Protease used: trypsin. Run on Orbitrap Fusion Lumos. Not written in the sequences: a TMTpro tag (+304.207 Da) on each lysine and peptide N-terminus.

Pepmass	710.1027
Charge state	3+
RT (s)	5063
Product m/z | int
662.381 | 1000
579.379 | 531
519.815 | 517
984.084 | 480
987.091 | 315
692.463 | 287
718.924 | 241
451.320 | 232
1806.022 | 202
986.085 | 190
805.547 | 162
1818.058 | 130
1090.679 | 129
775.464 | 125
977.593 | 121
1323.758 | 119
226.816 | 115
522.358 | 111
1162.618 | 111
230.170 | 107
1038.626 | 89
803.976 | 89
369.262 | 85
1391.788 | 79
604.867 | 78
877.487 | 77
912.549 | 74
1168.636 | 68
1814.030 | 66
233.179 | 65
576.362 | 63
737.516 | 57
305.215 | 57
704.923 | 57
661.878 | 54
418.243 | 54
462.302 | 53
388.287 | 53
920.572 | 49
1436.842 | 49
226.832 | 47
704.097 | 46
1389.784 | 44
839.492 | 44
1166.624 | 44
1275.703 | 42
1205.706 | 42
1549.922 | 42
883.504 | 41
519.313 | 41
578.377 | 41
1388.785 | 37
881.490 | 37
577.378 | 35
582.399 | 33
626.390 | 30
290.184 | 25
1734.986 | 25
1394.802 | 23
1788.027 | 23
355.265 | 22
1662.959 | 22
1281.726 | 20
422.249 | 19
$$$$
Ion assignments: y1 +K = 451.32, y2 +A = 522.36, y3 +G = 579.38, y4 +L = 692.46, y5 +I = 805.55, y6 +D = 920.57, y7 +G = 977.59, y8 +L = 1090.68, y9 +D = 1205.71, y10 +W = 1391.79, b1 +K = 737.52, b1 2+ = 369.26, b2 2+ +W = 462.30, b3 +D = 1038.63, b3 2+ = 519.82, b4 2+ +L = 576.36, b5 2+ +G = 604.87, b6 +D = 1323.76, b6 2+ = 662.38, b7 +I = 1436.84, b7 2+ = 718.92, b8 +L = 1549.92, b8 2+ = 775.46, b9 2+ +G = 803.98, b10 2+ +A = 839.49, prec-H2O 3+ = 704.10, whole tag = 305.22
Peptide: KWDLGDILGAK
Conf.: 99%
Not ruled out: none in contention
Explained intensity: 61% | Bond coverage: 10 of 10 | Order not shown by the fragments: none